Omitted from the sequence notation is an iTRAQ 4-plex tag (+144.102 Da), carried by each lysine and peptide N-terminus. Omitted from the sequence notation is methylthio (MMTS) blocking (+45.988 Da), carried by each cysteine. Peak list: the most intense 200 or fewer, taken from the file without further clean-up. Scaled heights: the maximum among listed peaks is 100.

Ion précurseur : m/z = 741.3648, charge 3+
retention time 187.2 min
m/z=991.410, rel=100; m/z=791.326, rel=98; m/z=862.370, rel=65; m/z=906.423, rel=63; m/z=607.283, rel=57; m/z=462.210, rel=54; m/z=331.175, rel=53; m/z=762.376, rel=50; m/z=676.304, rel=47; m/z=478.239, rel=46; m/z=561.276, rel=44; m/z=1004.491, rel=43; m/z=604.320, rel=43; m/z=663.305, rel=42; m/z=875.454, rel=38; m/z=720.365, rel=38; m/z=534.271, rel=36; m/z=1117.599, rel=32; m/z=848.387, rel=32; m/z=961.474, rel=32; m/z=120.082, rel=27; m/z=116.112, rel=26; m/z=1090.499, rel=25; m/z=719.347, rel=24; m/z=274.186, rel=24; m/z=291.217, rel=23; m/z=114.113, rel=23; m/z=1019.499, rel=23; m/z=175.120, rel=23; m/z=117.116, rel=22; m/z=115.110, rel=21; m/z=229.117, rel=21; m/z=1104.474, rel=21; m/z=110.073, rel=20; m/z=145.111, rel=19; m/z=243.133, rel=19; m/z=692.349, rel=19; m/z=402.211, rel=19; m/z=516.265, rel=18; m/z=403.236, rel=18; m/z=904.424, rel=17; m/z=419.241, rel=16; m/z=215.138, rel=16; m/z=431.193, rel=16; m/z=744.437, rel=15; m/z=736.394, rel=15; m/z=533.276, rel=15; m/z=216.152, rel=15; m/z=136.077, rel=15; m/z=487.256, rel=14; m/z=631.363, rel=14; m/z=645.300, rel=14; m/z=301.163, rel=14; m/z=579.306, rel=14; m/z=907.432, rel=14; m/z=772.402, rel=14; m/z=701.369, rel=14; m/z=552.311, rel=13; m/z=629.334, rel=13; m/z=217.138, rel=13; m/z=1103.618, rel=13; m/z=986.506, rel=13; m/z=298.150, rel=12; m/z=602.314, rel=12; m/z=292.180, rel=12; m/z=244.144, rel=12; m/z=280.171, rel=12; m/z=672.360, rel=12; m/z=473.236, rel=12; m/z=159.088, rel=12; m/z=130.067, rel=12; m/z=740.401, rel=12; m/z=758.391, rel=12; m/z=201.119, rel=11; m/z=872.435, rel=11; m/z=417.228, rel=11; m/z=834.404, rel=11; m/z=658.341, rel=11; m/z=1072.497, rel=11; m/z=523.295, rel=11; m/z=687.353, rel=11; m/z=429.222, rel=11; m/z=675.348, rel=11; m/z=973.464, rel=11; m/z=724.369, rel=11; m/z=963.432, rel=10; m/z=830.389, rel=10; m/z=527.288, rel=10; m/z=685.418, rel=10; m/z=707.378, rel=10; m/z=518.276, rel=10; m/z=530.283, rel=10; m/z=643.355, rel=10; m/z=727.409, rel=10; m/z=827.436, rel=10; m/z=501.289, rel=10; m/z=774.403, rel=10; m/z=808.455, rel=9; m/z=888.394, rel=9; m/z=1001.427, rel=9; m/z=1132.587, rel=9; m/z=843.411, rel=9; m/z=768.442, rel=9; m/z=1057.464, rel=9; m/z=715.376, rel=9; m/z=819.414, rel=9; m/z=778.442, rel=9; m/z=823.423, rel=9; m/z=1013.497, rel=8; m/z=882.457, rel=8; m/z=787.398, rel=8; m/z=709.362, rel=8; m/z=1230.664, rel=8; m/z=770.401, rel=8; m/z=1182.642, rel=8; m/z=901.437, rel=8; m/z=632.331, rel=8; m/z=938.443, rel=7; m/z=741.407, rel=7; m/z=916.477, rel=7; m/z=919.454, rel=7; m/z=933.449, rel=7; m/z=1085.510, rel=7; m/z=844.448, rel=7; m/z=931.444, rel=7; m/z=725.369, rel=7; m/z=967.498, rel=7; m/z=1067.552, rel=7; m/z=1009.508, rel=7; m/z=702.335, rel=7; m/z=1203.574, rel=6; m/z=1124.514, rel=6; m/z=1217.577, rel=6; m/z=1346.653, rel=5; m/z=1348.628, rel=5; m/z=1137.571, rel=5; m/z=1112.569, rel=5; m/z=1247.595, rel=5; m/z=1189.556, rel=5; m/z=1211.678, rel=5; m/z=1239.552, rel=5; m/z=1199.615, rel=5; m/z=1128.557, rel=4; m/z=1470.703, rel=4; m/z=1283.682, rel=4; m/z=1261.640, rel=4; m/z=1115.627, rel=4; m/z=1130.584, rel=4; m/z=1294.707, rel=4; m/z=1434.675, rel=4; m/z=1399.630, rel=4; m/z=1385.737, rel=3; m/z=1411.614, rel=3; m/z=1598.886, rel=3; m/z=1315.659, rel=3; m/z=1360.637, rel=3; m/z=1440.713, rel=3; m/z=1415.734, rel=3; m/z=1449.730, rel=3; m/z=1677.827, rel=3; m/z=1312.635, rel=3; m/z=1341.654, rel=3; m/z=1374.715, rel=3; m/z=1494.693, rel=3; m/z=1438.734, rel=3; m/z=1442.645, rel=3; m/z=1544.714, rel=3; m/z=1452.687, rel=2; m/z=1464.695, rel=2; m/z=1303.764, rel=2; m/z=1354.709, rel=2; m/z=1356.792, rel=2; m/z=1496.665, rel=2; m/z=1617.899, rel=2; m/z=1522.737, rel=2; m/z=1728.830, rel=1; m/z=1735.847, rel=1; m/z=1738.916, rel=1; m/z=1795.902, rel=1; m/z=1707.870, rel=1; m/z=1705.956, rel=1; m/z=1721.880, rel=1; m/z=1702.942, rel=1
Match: ADMVDDAELLELVEMEVR picked at isotope +1 (probable, 85%)
PTMs: only the fixed ones; Monoisotopic mass: 2220.0776 Da; Explained intensity: 38%; Bond coverage: 16 of 17
Fragment annotation:
  114.113 tag reporter
  115.110 tag reporter
  116.112 tag reporter
  117.116 tag reporter
  175.120 y1
  274.186 y2
  331.175 b2
  403.236 y3
  429.222 y7-18^2
  462.210 b3
  473.236 int. LVEM
  516.265 y4-18
  534.271 y4
  561.276 b4
  645.300 y5-18
  663.305 y5
  676.304 b5
  707.378 y12-17^2
  762.376 y6
  791.326 b6
  862.370 b7
  875.454 y7
  986.506 y8-18
  991.410 b8
  1004.491 y8
  1104.474 b9
  1117.599 y9
  1217.577 b10
  1230.664 y10

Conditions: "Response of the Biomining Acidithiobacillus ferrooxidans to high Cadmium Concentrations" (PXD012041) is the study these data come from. The analysed material came from Acidithiobacillus ferrooxidans ATCC 53993. Sample conditions: strain: ATCC 53993; material: cells; itraq mix: control (114), adapted to 100 mM CdSO4 (115), 60 min shock in 75 mM CdSO4 (116). Digestion was done with trypsin. What were the spectra measured on? TripleTOF 5600.